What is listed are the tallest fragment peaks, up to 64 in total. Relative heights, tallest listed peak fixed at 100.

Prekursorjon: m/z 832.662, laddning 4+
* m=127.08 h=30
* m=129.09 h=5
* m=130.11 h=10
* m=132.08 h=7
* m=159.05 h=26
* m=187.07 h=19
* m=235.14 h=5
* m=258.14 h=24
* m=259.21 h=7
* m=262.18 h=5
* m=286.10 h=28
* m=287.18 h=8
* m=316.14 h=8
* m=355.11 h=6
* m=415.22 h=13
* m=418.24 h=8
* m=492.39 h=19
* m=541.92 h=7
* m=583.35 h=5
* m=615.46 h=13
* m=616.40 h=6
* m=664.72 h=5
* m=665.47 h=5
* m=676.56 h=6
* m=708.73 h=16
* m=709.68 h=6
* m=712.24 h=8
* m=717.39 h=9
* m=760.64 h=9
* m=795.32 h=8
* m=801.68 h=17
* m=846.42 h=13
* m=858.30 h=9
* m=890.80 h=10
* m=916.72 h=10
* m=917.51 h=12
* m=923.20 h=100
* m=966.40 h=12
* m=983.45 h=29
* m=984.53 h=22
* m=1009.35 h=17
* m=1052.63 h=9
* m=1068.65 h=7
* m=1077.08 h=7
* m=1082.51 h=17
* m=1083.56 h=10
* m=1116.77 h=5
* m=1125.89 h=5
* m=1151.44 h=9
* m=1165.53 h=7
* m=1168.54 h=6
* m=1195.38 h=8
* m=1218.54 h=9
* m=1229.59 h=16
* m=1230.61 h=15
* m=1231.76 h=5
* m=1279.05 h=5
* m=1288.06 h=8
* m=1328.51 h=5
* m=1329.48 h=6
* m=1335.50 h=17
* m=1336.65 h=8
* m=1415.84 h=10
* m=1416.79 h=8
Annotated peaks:
  159.05 imm. W
  258.14 a2
  262.18 y2
  286.10 b2
  415.22 b3
  418.24 y4
  492.39 y9 2+
  541.92 y10 2+
  615.46 y11 2+
  717.39 y7
  801.68 y14 2+
  846.42 y8
  858.30 y23 3+ or y15 2+
  923.20 y25 3+
  983.45 y9
  984.53 y9 M+1
  1052.63 y19 2+
  1077.08 y28 3+
  1082.51 y10
  1083.56 y10 M+1
  1218.54 y22 2+
  1229.59 y11
  1230.61 y11 M+1
  1335.50 y24 2+
  1415.84 y13
  1416.79 y13 M+1
Best candidate: VWEFPPHTTEATCNLWSVFVHETVVGVSR, 99%
Mods: none
Molecular formula: C153H223N39O43S
Calculated mass: 3326.6183 Da
Matched intensity: 59%
Bond coverage: 16 of 28
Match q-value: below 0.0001
Observed mass: 3326.619 Da

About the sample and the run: Sample from Xenopus laevis. Experimental condition: material: egg extract; extract: biotinylated H3.3 N-terminal tail peptide pull-down, streptavidin beads. The peptides result from digestion with trypsin. Mass spectrometer: Orbitrap Fusion. Fragmentation method: HCD. Expect fragment mass errors of up to 0.5 m/z.